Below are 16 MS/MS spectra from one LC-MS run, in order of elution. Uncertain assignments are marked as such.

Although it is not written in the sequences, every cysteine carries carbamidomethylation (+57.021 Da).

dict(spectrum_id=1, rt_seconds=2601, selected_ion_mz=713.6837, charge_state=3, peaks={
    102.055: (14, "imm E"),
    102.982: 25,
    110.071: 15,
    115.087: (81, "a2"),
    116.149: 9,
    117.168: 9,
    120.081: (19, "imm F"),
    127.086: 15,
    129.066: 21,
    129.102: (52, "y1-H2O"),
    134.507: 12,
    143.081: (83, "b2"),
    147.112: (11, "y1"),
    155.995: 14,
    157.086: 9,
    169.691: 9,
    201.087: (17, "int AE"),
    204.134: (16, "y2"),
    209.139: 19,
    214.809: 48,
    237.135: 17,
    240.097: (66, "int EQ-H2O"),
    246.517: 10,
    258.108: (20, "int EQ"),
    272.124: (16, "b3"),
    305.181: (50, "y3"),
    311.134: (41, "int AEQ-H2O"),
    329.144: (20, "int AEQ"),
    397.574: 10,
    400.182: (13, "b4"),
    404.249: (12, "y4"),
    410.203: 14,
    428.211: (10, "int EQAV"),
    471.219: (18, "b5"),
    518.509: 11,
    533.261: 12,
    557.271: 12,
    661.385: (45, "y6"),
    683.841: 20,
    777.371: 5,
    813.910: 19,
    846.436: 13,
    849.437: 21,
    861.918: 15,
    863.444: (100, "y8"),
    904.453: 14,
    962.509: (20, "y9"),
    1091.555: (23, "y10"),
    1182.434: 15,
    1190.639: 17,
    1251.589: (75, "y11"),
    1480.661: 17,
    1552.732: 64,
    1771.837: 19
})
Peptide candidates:
- AAEQAVFK[Acetyl]CEVSDEKVTGK with an M+1 precursor: 0.99
Matched intensity: 61%; Order taken from the database: V6-K8, S12-D13, E14-K15

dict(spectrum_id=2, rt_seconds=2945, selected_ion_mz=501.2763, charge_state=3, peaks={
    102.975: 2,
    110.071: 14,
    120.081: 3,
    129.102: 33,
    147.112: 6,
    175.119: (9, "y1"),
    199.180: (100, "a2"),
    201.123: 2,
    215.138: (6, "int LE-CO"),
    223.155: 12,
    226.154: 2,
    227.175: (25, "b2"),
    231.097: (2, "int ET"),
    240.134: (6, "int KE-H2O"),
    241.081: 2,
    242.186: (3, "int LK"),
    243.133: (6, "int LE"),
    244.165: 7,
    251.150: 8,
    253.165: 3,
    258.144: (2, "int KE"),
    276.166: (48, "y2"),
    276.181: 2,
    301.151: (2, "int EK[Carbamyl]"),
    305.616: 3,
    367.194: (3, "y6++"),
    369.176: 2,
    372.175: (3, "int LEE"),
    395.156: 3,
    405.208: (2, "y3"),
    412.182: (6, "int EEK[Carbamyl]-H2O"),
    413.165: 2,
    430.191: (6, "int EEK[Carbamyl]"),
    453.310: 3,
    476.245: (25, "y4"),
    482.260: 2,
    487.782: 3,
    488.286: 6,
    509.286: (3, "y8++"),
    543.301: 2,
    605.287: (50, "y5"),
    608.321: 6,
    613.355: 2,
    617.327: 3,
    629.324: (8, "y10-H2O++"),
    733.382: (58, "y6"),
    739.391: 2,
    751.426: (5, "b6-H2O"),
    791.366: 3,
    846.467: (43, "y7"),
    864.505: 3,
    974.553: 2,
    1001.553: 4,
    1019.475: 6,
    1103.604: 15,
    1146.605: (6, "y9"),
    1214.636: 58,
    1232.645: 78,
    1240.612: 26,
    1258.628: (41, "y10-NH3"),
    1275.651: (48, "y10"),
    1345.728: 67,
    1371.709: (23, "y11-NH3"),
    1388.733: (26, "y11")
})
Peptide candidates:
- LLEEK[Carbamyl]LKEAETR: 0.75

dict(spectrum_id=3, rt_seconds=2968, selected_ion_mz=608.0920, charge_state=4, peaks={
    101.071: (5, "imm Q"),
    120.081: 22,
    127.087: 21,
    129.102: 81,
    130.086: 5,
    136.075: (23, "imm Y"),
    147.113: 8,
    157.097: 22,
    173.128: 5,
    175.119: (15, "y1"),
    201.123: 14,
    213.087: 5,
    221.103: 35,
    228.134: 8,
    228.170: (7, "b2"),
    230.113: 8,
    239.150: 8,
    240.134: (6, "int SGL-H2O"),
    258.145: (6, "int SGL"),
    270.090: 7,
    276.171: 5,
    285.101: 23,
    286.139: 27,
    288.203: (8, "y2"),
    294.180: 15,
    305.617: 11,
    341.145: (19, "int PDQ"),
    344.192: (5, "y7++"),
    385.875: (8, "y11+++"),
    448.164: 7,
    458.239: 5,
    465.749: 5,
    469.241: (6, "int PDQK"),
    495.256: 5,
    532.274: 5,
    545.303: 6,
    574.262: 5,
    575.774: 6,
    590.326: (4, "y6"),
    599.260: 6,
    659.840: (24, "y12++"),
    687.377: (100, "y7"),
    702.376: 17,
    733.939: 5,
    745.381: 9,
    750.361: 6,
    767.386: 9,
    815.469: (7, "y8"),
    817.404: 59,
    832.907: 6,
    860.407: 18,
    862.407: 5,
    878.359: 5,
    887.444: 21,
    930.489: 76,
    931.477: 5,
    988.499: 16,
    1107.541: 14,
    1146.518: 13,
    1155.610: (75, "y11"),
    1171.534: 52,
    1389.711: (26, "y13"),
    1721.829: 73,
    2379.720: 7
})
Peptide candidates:
- VKIVTVK[Acetyl]TQAYPDQKPGTSGLR with an M+1 precursor: 0.80
- VK[Acetyl]IVTVKTQAYPDQKPGTSGLR with an M+1 precursor: 0.10
The doubt is over which residue is modified.

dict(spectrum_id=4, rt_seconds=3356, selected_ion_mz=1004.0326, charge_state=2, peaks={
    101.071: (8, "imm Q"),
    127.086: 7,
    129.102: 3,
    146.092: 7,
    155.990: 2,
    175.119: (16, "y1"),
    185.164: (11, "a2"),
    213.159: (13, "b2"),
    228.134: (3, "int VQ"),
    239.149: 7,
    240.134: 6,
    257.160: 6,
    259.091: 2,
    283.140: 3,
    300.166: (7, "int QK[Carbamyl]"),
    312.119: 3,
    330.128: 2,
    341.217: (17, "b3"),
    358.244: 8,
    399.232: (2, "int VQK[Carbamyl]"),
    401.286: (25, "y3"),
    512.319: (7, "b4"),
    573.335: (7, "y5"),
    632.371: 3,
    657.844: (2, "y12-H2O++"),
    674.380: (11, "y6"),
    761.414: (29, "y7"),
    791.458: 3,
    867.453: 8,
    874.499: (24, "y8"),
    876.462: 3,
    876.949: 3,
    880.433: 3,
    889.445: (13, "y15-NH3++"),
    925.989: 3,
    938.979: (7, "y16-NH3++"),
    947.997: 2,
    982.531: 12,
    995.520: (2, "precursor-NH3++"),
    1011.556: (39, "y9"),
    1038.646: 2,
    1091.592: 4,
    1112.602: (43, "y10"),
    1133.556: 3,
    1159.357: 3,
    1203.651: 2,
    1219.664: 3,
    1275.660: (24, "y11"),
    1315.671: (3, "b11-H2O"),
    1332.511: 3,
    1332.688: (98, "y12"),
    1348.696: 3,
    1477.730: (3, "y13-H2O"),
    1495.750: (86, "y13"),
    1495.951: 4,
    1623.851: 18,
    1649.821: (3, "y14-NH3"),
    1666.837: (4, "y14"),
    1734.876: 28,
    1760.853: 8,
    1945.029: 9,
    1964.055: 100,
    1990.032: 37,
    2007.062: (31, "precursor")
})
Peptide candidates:
- IVQK[Carbamyl]YGYTHLSTGDLLR: 0.90
Matched intensity: 63%; Order taken from the database: I1-V2, G13-D14

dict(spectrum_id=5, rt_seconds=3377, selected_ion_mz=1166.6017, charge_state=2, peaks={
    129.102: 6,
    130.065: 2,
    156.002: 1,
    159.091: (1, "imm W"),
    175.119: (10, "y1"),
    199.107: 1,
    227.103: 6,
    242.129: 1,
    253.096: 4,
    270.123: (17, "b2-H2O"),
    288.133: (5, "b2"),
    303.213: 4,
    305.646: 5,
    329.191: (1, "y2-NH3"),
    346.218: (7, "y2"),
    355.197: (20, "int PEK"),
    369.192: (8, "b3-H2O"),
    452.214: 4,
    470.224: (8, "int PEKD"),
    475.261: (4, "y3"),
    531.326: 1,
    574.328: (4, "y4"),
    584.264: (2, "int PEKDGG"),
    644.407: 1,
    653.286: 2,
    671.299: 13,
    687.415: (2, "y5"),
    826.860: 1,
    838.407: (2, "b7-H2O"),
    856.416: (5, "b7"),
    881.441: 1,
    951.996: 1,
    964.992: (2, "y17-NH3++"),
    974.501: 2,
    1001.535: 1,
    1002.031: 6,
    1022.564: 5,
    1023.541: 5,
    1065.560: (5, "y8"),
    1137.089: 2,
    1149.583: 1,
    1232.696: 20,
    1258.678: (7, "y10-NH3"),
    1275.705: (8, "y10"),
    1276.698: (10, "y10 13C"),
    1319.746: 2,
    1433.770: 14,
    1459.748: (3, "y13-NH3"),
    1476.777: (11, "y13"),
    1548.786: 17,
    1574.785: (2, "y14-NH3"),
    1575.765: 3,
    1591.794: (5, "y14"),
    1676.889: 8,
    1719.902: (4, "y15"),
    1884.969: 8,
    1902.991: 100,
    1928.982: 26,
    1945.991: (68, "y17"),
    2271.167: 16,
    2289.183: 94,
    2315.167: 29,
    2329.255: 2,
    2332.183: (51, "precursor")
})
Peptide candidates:
- WTVPEKDGGSPITNYIVEK[Carbamyl]R: 0.85
Matched intensity: 40%; Order taken from the database: W1-T2, P4-E5, G8-S10, P11-I12, T13-Y15

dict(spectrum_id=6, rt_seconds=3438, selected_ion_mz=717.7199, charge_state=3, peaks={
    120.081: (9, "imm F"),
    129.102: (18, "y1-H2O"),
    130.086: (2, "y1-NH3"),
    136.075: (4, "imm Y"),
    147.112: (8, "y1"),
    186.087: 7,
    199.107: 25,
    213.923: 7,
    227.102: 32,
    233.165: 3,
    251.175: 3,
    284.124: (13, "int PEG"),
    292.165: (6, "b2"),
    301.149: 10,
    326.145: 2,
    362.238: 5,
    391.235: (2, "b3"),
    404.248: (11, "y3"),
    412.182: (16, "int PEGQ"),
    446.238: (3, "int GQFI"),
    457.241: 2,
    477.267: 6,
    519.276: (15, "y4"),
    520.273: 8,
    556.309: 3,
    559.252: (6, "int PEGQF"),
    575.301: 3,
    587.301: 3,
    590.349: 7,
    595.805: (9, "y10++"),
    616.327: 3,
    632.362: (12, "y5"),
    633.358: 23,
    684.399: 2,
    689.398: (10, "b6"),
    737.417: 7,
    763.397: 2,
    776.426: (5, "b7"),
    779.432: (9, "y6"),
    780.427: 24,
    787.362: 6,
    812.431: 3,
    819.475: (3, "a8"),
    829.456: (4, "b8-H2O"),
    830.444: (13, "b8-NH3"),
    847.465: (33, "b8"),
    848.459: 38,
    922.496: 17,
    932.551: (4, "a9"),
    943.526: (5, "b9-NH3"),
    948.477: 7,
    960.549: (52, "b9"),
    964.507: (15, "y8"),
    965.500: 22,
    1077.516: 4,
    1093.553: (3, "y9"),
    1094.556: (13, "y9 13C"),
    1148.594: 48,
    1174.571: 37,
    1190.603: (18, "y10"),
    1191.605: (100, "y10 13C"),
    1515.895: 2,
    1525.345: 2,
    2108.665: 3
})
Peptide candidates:
- YKVLNASAIPEGQFIDSK[Acetyl]K with an M+1 precursor: 0.99
Matched intensity: 53%; Order taken from the database: Y1-K2, L4-A6, G12-Q13, S17-K18

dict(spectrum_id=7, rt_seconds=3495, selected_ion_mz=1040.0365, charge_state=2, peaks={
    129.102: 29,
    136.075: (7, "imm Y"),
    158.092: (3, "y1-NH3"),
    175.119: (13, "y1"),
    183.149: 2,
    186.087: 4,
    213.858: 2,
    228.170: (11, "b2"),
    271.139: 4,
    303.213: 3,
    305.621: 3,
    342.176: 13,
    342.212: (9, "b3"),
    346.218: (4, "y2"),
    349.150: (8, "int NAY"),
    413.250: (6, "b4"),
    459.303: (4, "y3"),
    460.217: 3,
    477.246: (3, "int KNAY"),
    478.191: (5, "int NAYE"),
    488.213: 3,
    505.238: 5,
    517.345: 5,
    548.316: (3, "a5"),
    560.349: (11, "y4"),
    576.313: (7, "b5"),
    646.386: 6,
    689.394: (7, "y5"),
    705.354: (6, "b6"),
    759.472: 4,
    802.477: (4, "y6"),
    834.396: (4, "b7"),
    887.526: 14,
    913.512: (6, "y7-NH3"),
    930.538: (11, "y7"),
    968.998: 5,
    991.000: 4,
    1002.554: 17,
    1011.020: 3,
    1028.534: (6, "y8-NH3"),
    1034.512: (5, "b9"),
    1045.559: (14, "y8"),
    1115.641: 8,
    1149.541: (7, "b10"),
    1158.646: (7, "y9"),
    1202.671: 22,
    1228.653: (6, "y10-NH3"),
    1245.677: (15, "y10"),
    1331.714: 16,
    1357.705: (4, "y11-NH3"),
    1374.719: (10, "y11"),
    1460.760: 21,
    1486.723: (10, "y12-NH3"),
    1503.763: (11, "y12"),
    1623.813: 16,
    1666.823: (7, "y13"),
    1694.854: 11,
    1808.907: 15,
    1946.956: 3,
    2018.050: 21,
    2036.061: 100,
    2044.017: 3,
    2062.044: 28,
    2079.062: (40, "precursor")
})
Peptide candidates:
- VKNAYEESLDQLETLK[Carbamyl]R: 0.85
Matched intensity: 41%; Order taken from the database: V1-K2

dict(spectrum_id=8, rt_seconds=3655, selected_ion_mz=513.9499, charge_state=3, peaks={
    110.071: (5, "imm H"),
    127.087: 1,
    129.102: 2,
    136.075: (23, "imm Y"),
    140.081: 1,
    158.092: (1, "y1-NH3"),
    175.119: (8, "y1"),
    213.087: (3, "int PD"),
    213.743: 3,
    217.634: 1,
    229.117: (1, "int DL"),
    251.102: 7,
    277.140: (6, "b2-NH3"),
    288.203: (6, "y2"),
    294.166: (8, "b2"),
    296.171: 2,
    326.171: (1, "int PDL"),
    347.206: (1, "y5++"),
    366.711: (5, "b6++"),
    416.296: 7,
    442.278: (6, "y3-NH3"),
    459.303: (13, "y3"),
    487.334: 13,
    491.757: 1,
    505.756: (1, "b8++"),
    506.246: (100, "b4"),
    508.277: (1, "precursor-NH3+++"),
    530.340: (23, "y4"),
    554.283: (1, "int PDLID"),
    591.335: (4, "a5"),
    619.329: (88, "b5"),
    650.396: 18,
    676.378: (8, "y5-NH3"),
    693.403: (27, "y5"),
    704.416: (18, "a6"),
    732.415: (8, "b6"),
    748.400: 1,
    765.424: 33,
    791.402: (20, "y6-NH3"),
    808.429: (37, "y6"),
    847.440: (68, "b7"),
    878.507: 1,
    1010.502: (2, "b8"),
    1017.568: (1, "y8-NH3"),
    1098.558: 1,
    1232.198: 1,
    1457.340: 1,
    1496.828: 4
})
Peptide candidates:
- HRPDLIDYAK[Carbamyl]LR: 0.90
Matched intensity: 83%; Order taken from the database: H1-R2, P3-D4

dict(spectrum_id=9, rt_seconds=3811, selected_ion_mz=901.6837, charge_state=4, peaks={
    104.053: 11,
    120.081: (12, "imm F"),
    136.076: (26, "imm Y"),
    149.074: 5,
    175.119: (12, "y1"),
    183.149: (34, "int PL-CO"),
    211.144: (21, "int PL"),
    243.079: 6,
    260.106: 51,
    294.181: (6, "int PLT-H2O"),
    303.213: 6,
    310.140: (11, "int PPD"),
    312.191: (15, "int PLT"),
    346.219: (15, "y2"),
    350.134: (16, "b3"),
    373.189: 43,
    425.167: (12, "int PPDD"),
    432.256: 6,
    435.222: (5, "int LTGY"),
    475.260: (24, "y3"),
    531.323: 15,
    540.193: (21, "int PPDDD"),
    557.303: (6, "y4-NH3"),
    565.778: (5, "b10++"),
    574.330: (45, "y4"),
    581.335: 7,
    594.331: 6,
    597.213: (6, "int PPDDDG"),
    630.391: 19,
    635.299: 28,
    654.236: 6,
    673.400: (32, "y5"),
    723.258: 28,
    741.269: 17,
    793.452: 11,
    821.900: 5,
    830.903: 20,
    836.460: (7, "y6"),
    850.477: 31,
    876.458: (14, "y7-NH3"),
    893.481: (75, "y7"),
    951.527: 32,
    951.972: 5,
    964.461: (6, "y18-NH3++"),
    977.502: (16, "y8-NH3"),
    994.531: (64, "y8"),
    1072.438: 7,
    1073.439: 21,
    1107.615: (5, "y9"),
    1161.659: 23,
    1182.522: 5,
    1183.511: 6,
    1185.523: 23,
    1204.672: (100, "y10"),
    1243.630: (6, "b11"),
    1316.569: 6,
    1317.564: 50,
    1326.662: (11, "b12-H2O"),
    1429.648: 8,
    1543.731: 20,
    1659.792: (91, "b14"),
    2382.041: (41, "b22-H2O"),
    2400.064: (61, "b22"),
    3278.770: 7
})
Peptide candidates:
- FSDITKDSVHLTWEPPDDDGGSPLTGYVVEK[Carbamyl]R: 0.40

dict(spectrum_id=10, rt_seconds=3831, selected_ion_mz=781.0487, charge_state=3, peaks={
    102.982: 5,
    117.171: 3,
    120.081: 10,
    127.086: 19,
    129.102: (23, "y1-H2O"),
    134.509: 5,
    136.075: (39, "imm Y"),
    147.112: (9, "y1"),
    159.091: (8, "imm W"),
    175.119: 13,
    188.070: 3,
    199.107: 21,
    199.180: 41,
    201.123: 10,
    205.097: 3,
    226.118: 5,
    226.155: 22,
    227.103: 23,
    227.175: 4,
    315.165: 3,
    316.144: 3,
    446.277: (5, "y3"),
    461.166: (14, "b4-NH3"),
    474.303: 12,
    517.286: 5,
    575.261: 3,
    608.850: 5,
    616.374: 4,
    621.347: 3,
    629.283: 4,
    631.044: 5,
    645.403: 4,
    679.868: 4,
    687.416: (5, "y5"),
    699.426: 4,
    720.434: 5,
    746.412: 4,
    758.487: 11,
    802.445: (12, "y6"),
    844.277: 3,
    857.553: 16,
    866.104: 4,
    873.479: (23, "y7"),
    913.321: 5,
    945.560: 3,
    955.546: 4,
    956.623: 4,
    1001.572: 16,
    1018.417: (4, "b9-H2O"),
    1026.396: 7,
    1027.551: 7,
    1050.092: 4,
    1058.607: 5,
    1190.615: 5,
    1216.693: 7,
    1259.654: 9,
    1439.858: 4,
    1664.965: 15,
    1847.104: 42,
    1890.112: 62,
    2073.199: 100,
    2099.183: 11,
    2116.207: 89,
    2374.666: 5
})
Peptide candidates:
- QAYDLQSDN[Deamidated]VYK[Acetyl]ADLQWLK: 0.50
- QAYDLQ[Deamidated]SDNVYK[Acetyl]ADLQWLK: 0.10
- Q[Deamidated]AYDLQSDNVYK[Acetyl]ADLQWLK: 0.10

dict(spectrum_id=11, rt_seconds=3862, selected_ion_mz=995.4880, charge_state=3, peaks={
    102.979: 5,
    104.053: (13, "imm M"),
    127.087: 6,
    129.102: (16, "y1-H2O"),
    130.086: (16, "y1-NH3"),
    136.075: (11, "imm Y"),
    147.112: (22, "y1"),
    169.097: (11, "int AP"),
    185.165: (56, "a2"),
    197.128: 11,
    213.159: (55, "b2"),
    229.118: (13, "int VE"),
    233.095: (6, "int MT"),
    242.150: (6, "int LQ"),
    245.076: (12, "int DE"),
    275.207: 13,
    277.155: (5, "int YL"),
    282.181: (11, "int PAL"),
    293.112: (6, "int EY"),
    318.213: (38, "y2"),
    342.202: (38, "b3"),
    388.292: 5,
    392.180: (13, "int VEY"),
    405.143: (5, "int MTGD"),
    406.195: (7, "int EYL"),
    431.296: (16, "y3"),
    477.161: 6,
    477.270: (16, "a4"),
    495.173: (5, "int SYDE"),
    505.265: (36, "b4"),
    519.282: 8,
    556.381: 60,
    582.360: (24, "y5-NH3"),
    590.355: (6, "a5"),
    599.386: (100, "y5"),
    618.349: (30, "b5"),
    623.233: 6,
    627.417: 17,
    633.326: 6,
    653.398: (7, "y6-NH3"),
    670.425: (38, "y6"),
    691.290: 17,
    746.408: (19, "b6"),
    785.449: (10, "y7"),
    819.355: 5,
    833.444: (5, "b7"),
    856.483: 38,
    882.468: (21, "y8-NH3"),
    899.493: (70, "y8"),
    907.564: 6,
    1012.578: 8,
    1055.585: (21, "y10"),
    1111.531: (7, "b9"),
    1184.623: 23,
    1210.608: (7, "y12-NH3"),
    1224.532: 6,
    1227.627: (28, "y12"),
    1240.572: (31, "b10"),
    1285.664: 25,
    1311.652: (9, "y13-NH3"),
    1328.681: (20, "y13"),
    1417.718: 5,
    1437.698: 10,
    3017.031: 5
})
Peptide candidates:
- IVEYLQSYDEITAMTGDGVNDAPALK[Carbamyl]K: 0.90
Matched intensity: 75%; Order taken from the database: I1-V2, Y8-D9, I11-M14, G16-D17, G18-V19, P23-A24

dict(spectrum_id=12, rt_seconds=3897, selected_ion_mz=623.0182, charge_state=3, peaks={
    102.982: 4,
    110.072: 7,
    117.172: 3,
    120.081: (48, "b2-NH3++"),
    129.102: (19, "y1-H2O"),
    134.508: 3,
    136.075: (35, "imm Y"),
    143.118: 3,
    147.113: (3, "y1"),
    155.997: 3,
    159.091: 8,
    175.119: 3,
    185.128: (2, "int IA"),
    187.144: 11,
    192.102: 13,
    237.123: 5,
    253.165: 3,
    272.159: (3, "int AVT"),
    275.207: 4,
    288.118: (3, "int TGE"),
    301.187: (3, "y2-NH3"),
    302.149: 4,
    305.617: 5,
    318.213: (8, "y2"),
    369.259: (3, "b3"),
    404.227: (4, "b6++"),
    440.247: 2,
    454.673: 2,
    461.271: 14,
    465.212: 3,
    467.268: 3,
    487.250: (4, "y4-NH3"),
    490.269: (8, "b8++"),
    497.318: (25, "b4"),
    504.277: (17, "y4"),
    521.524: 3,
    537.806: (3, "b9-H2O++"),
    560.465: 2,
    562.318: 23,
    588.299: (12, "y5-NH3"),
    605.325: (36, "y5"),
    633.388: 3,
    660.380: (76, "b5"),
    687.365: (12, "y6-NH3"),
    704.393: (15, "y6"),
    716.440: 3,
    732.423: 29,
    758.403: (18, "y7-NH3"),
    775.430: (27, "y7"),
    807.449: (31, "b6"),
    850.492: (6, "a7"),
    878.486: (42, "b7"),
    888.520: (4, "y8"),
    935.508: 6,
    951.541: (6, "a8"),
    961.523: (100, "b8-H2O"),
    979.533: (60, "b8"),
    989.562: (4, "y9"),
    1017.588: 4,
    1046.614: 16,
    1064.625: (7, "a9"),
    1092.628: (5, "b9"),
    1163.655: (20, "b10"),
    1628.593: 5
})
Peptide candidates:
- RVIQYFATIAVTGEK[Carbamyl]K: 0.90
Matched intensity: 77%; Order taken from the database: R1-I3, G13-E14

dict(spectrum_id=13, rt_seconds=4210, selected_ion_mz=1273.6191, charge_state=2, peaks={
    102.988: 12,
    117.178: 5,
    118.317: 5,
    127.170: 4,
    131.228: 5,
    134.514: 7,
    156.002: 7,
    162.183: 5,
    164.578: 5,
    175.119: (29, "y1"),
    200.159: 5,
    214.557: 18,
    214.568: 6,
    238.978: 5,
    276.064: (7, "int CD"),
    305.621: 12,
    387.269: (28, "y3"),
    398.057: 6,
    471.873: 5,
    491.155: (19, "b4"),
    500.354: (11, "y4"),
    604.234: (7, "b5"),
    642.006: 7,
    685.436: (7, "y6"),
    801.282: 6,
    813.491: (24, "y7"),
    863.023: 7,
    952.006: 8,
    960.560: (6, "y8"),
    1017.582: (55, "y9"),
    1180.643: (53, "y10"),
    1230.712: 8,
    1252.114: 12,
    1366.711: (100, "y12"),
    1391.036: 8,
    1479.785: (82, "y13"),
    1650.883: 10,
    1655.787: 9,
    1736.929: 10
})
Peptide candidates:
- TNCDLYEK[Acetyl]LGEYGFQNAILVR with an M+1 precursor: 0.99
Matched intensity: 69%; Order taken from the database: T1-D4, Y6-K8, G10-E11, N16-A17, L19-V20

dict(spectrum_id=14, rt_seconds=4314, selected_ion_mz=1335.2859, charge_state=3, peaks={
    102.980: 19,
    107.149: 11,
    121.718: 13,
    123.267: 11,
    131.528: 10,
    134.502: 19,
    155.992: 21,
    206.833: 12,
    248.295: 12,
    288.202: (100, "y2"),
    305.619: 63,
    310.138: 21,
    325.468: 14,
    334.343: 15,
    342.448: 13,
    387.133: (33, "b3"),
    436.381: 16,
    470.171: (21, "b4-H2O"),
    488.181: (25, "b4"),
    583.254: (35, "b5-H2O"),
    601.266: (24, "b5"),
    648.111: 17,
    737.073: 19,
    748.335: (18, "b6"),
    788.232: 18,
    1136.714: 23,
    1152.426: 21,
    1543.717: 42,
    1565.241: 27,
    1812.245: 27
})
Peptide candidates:
- CPETLFQPSFIGMESAGIHETTYNSIMK[Acetyl]CDIDIR with an M+1 precursor: 0.55

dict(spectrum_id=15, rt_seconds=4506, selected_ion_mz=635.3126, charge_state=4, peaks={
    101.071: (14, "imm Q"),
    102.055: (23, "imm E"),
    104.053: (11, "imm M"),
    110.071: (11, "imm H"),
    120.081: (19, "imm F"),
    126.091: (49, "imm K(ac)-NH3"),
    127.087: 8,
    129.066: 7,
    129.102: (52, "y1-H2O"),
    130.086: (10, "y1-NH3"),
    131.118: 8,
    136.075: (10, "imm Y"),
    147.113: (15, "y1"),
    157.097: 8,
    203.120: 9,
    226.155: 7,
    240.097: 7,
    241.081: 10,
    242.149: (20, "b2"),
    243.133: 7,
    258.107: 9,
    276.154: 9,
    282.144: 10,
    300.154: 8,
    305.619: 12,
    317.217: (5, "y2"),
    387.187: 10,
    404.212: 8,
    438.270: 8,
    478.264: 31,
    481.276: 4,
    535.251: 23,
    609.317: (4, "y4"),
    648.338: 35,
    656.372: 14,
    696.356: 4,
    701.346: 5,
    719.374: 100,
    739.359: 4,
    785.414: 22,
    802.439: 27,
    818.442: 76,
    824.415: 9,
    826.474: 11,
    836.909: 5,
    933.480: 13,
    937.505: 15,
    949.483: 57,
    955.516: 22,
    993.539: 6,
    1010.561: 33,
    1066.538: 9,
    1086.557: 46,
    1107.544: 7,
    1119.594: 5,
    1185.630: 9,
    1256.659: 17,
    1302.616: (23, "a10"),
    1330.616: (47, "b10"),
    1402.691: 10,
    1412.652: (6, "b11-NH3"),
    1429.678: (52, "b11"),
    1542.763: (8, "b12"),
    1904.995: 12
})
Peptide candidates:
- LQQFFNHHMFVLEQEEYK[Acetyl]K with an M+1 precursor: 0.90
Matched intensity: 33%; Order taken from the database: L1-Q2, Q3-F10, E13-E15, E16-Y17

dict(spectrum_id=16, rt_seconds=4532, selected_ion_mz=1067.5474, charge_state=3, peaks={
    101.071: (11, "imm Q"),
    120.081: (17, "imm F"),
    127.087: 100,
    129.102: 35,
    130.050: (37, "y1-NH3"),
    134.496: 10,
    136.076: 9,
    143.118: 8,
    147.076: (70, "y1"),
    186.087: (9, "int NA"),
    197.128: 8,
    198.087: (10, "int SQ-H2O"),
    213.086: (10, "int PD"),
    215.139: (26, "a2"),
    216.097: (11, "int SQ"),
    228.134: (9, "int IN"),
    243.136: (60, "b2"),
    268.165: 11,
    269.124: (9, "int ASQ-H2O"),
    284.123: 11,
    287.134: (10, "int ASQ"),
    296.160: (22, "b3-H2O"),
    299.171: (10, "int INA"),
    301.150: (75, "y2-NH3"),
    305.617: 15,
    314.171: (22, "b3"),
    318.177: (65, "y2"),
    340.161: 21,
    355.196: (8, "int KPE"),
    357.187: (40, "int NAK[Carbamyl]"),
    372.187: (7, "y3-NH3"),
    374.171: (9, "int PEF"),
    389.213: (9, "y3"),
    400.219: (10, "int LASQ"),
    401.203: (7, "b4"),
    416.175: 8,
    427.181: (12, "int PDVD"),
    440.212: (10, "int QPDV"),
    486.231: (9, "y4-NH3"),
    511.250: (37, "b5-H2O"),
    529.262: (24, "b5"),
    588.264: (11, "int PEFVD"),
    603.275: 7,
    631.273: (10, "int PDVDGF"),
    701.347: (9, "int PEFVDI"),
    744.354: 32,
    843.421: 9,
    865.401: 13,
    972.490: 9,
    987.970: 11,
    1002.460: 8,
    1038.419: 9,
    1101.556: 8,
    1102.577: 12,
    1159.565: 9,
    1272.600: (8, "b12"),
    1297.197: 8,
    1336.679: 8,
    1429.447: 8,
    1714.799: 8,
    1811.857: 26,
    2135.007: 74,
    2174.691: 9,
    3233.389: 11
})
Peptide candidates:
- ELASQPDVDGFLVGGASLKPEFVDIINAK[Carbamyl]Q: 0.40

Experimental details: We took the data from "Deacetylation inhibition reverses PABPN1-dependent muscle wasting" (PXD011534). Source organism: Mus musculus. Muscle protein reduced (DTT), alkylated (IAA), trypsin-digested; acetyl-lysine peptides enriched with PTMScan immunoaffinity beads, C18 cleanup; one-hour gradient on Q Exactive HF, technical duplicates. Sample conditions: genotype: PABPN1 knockdown (shRNA); extract: acetyl-lysine peptide enrichment. Proteins were cut into peptides with trypsin.